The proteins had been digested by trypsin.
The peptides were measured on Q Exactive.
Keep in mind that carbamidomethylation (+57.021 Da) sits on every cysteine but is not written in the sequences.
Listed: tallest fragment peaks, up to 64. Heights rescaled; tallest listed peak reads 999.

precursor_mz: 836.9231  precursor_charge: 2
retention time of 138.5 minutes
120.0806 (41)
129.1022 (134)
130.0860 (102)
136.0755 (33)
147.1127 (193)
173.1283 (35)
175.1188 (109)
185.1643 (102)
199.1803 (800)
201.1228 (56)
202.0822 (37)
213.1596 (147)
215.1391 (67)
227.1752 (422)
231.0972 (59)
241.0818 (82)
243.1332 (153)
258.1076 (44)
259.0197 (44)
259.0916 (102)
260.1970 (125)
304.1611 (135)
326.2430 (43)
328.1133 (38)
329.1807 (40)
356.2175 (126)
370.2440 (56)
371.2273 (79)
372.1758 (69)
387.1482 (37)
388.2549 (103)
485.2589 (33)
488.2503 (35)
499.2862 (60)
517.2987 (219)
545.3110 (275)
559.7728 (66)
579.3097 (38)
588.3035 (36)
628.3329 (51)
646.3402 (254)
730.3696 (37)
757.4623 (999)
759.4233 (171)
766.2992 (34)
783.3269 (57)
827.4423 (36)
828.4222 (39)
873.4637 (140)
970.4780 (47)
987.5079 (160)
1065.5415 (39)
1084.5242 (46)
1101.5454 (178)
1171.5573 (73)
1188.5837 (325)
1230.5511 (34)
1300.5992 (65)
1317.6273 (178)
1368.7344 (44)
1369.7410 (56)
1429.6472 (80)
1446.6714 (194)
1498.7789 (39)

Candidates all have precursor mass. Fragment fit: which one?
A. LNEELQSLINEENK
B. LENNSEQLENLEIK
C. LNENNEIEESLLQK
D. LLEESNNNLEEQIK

D
b and y ions with a match: 1 for A, 3 for B, 2 for C and 15 for D.

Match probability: 0.99
Annotated peaks:
ion	m/z
y1 +K	147.1127
y2 +I	260.1970
y3 +Q	388.2549
y4 +E	517.2987
y5 +E	646.3402
y6 +L	759.4233
y7 +N	873.4637
y8 +N	987.5079
y9 +N	1101.5454
y10 +S	1188.5837
y11 +E	1317.6273
y12 +E	1446.6714
b2 +LL	227.1752
b3 +E	356.2175
b4 +E	485.2589
y1-18	129.1022
y1-17	130.0860
y3-18	370.2440
y3-17	371.2273
y4-18	499.2862
y5-18	628.3329
y8-17	970.4780
y9-17	1084.5242
y10-17	1171.5573
y11-17	1300.5992
y12-17	1429.6472
a2	199.1803
int. SN	202.0822
int. LE-28	215.1391
int. EE-28	231.0972
int. EE-18	241.0818
int. LE	243.1332
int. EQ	258.1076
int. EE	259.0916
int. LEE	372.1758
int. EEQ	387.1482